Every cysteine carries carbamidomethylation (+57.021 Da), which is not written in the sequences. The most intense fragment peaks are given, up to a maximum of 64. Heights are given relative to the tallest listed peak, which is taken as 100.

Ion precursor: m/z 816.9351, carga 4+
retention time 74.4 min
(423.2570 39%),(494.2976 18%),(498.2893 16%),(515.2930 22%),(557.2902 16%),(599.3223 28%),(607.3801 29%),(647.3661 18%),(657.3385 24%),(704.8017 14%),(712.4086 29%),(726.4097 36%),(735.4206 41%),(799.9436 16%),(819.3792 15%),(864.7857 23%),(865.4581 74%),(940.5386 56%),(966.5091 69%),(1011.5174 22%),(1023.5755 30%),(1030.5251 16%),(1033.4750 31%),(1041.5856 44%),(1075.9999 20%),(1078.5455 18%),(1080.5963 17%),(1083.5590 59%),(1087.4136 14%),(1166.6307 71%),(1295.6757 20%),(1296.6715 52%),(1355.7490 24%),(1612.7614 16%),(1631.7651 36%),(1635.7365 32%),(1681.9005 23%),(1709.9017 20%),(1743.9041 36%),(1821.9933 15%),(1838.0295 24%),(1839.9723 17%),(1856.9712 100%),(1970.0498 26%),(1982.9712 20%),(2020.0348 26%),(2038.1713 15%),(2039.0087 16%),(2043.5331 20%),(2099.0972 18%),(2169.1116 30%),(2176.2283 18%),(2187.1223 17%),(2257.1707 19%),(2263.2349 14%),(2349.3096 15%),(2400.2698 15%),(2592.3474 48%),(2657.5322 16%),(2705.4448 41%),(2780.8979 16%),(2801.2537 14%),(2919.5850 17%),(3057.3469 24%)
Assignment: RVLDELTLTKADLEMQIESLTEELAYLK (0.90)
Modifications: none
Elemental formula: C144H242N34O49S
Calculated mass: 3263.7211 Da
Mass error: -3.0 ppm
Matched intensity: 40%
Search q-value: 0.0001
Protein: Keratin, type I cytoskeletal 10 (KRT10, P13645)
Residues: 257-284
Order taken from the database: R1-L6, T7-L8, K10-D12, L13-Q16, S19-L20, Y26-K28
Ion assignments:
(423.2570 39%) (y3),(494.2976 18%) (y4),(498.2893 16%) (none),(515.2930 22%) (none),(557.2902 16%) (none),(599.3223 28%) (none),(607.3801 29%) (y5),(647.3661 18%) (none),(657.3385 24%) (none),(704.8017 14%) (none),(712.4086 29%) (none),(726.4097 36%) (b6),(735.4206 41%) (none),(799.9436 16%) (none),(819.3792 15%) (none),(864.7857 23%) (none),(865.4581 74%) (y7),(940.5386 56%) (b8),(966.5091 69%) (y8),(1011.5174 22%) (none),(1023.5755 30%) (b9-H2O),(1030.5251 16%) (none),(1033.4750 31%) (none),(1041.5856 44%) (b9),(1075.9999 20%) (none),(1078.5455 18%) (none),(1080.5963 17%) (none),(1083.5590 59%) (none),(1087.4136 14%) (none),(1166.6307 71%) (y10),(1295.6757 20%) (y11),(1296.6715 52%) (none),(1355.7490 24%) (b12),(1612.7614 16%) (none),(1631.7651 36%) (none),(1635.7365 32%) (none),(1681.9005 23%) (none),(1709.9017 20%) (none),(1743.9041 36%) (none),(1821.9933 15%) (none),(1838.0295 24%) (none),(1839.9723 17%) (b16-NH3),(1856.9712 100%) (b16),(1970.0498 26%) (b17),(1982.9712 20%) (none),(2020.0348 26%) (none),(2038.1713 15%) (none),(2039.0087 16%) (none),(2043.5331 20%) (none),(2099.0972 18%) (b18),(2169.1116 30%) (b19-NH3),(2176.2283 18%) (none),(2187.1223 17%) (none),(2257.1707 19%) (none),(2263.2349 14%) (none),(2349.3096 15%) (none),(2400.2698 15%) (b21),(2592.3474 48%) (none),(2657.5322 16%) (none),(2705.4448 41%) (none),(2780.8979 16%) (none),(2801.2537 14%) (none),(2919.5850 17%) (none),(3057.3469 24%) (none)

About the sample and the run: Origin (species): Homo sapiens. Experimental condition: strain: FreeStyle 293-F; material: cells; treatment: vehicle (DMSO); time: 10 min. The proteins were cleaved with trypsin.